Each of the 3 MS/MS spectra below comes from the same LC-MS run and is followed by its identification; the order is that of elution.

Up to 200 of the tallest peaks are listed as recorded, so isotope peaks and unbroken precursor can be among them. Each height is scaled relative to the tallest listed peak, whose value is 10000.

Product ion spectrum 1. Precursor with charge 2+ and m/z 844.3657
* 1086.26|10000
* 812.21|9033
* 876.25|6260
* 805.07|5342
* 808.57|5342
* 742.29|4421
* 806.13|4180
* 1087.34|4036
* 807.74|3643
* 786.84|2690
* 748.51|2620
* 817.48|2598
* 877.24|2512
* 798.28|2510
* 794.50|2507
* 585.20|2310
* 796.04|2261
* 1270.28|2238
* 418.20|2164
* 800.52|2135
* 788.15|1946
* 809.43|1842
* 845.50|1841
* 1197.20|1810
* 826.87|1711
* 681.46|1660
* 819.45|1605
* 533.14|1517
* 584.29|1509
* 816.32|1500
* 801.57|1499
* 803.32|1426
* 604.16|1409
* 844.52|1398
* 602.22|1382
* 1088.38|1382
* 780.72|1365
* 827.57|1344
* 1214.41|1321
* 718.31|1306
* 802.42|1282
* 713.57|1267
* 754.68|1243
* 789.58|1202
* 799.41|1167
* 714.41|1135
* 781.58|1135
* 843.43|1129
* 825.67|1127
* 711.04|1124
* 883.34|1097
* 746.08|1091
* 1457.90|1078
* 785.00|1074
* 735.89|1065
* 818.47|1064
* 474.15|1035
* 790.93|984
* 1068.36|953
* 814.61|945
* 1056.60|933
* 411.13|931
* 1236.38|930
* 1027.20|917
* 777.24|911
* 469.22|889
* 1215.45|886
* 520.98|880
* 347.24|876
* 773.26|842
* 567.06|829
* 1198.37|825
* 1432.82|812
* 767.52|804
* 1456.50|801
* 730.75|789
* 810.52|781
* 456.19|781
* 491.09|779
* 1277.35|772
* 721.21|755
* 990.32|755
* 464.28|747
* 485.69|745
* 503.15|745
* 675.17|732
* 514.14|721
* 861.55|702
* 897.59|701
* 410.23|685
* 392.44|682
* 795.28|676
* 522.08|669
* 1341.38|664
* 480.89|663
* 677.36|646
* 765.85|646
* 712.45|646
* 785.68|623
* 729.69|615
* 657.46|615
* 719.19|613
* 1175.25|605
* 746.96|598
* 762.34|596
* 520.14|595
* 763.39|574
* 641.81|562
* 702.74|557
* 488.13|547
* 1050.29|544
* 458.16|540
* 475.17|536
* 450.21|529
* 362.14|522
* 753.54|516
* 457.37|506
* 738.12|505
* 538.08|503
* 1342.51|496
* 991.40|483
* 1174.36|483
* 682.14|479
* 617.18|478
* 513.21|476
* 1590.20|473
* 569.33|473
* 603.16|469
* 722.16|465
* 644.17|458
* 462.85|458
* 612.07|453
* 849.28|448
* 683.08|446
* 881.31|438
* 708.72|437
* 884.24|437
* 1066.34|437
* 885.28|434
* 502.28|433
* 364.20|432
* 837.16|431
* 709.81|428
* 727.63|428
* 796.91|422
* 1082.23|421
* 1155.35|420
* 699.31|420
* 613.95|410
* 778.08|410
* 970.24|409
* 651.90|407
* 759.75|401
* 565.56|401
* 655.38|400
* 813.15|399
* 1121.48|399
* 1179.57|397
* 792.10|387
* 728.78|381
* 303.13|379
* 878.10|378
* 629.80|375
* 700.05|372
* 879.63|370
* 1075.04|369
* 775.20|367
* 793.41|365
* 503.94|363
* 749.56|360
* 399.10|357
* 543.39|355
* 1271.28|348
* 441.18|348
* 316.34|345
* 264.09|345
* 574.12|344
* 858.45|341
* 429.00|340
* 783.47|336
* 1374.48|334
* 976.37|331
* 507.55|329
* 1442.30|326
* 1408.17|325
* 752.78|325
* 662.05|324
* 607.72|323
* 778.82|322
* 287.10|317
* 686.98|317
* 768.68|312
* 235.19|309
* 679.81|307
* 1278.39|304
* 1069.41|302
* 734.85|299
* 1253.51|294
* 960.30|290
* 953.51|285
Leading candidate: GM[Oxidation]GPDQPIASNADAN[Deamidated]GR
Conf.: confident, 98%
Matched intensity: 32%
Measured neutral mass: 1686.717 Da
Fragment annotation: 418.20 = y4, 533.14 = y5, 604.16 = y6, 718.31 = y7, 805.07 = y8, 876.25 = y9, 1086.26 = y11, 1214.41 = y12, 742.29 = y15++, 474.15 = b5, 602.22 = b6, 812.21 = b8, 883.34 = b9, 970.24 = b10, 1155.35 = b12, 1270.28 = b13, 1341.38 = b14, 1456.50 = b15, 788.15 = y8-NH3, 1068.36 = y11-H2O, 682.14 = b7-NH3, 1066.34 = b11-H2O, 574.12 = a6, 603.16 = b6 isotope, 719.19 = y7 isotope, 813.15 = b8 isotope, 877.24 = y9 isotope, 884.24 = b9 isotope, 1087.34 = y11 isotope, 1215.45 = y12 isotope, 1271.28 = b13 isotope, 1342.51 = b14 isotope

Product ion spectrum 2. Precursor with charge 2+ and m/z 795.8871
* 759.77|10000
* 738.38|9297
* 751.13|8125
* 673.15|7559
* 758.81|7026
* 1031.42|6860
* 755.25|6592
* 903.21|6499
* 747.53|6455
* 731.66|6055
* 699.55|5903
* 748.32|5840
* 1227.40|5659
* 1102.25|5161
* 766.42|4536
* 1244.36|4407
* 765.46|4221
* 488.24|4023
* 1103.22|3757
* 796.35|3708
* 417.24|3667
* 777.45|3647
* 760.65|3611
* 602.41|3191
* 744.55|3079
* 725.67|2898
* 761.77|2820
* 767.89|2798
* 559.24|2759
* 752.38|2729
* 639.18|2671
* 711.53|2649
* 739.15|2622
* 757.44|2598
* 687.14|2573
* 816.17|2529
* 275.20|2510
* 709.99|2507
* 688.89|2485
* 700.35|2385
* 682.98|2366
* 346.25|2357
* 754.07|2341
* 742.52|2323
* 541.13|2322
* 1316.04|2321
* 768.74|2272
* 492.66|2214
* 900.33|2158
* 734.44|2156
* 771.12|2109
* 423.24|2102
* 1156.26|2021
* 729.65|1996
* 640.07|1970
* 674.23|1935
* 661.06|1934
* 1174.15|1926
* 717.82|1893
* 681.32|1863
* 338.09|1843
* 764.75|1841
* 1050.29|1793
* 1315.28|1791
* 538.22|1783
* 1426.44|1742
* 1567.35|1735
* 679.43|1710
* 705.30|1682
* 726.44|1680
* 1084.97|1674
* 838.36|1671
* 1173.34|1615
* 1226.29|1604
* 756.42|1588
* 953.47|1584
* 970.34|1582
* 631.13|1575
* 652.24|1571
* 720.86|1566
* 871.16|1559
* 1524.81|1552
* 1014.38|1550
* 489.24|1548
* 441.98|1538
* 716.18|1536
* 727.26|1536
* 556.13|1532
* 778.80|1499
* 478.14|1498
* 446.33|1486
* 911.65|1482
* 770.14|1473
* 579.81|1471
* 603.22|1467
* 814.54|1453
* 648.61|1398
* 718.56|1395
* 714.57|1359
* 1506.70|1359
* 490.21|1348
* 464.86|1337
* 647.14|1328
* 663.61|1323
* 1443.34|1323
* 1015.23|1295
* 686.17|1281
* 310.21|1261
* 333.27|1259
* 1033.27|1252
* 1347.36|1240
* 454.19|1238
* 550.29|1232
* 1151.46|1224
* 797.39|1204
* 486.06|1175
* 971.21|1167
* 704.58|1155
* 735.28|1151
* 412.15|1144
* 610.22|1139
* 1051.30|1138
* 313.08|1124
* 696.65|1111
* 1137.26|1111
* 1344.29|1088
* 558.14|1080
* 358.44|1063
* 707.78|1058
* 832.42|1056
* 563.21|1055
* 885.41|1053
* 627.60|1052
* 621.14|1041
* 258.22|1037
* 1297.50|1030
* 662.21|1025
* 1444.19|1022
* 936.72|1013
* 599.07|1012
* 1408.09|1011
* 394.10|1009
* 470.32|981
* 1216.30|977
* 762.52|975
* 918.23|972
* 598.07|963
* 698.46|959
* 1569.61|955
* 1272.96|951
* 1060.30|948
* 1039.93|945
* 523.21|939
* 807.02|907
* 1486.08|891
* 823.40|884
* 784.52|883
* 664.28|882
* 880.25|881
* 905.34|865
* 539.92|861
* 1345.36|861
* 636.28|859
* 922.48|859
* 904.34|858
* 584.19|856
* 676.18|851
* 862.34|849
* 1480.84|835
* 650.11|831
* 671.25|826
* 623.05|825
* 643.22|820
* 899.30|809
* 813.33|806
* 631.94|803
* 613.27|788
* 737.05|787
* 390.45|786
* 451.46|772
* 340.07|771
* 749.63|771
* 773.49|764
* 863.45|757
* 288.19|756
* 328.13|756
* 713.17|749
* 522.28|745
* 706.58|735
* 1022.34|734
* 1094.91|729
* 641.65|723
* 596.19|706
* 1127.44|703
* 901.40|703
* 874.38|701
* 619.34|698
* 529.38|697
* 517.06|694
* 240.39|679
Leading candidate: SSAELAQETANAAAQK at M+1
Conf.: confident, 99%
Matched intensity: 18%
Measured neutral mass: 1589.760 Da (M+1 peak)
Fragment annotation: 275.20 = y2, 346.25 = y3, 417.24 = y4, 602.41 = y6, 673.15 = y7, 903.21 = y9, 1031.42 = y10, 559.24 = b6, 687.14 = b7, 816.17 = b8, 1173.34 = b12, 1244.36 = b13, 328.13 = y3-H2O, 584.19 = y6-H2O, 541.13 = b6-H2O, 899.30 = b9-H2O, 970.34 = b10-H2O, 1297.50 = b14-H2O, 488.24 = y5 or b5, 1102.25 = y11 or b11, 603.22 = y6 isotope, 674.23 = y7 isotope, 904.34 = y9 isotope, 971.21 = b10-H2O isotope

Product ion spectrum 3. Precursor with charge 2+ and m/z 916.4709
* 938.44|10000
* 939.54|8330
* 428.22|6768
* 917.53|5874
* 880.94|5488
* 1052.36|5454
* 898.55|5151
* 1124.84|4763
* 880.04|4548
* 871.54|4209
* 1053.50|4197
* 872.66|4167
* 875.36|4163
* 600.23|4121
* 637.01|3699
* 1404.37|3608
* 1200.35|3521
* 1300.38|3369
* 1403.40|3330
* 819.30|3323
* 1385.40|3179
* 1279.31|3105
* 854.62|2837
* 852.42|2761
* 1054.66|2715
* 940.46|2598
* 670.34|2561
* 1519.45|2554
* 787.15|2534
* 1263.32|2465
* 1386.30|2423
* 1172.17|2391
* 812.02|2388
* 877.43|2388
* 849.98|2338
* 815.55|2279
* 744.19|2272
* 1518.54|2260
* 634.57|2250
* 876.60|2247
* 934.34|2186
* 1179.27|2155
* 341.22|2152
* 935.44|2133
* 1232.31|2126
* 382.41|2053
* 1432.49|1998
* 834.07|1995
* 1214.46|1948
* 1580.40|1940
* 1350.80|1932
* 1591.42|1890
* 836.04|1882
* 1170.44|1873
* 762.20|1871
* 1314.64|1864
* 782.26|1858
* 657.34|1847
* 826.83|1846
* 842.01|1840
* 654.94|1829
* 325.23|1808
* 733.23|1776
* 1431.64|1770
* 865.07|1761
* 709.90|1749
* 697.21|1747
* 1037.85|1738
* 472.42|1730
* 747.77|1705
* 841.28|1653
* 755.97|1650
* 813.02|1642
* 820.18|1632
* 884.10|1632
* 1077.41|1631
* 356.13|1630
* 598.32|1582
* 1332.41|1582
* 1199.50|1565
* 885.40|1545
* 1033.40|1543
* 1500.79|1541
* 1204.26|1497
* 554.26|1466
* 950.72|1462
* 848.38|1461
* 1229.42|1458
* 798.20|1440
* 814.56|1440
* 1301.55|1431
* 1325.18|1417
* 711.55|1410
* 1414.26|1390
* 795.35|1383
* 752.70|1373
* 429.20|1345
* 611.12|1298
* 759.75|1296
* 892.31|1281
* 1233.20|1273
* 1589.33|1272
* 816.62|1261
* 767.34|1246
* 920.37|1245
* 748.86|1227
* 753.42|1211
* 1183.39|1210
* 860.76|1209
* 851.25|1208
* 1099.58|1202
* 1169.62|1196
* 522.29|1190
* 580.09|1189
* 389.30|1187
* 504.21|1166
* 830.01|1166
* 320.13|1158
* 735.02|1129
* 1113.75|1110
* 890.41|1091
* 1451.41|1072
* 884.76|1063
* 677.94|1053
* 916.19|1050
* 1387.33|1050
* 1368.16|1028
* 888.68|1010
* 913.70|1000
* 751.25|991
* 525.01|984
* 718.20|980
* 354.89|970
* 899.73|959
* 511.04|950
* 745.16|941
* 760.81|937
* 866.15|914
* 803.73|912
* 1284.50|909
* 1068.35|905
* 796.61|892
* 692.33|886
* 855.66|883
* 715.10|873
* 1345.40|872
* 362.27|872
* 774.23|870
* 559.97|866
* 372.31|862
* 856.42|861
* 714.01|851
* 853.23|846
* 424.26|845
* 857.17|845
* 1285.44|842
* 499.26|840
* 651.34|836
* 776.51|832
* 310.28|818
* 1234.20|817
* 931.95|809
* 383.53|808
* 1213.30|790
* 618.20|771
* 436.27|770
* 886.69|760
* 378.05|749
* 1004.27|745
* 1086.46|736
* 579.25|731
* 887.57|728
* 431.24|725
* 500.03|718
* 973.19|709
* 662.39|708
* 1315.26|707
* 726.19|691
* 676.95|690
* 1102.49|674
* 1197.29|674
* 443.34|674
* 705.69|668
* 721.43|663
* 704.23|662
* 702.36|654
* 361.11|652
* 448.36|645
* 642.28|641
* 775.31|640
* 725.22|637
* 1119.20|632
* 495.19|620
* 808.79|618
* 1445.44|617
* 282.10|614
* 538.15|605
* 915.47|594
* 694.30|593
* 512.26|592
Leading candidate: LQASMTM[Oxidation]NPQLTAPIAK at M+1
Conf.: probable, 95%
Matched intensity: 19%
Measured neutral mass: 1830.927 Da (M+1 peak)
Fragment annotation: 428.22 = y4, 499.26 = y5, 600.23 = y6, 841.28 = y8, 938.44 = y9, 1052.36 = y10, 1199.50 = y11, 1300.38 = y12, 1431.64 = y13, 1518.54 = y14, 1332.41 = b12, 1403.40 = b13, 762.20 = b7-NH3, 973.19 = b9-NH3, 1213.30 = b11-H2O, 1385.40 = b13-H2O, 429.20 = y4 isotope, 1053.50 = y10 isotope, 1301.55 = y12 isotope, 1386.30 = b13-H2O isotope, 1404.37 = b13 isotope, 1519.45 = y14 isotope

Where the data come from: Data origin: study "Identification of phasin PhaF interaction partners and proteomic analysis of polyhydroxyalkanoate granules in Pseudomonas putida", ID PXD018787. Organism: Pseudomonas putida KT2440. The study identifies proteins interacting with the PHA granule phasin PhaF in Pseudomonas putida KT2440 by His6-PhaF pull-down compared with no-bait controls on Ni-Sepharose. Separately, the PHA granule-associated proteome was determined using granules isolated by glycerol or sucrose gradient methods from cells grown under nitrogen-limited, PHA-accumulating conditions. Conditions of this sample: strain: KT2440; material: PHA granules; medium: M63 nitrogen-limited minimal medium with 15 mM sodium octanoate; time: 24 hours; extract: glycerol gradient granule isolation. Digestion enzyme: trypsin. Precursors were fragmented using CID; instrument: LTQ Orbitrap Velos. Fragment masses are of low resolution, good to about 0.5 m/z.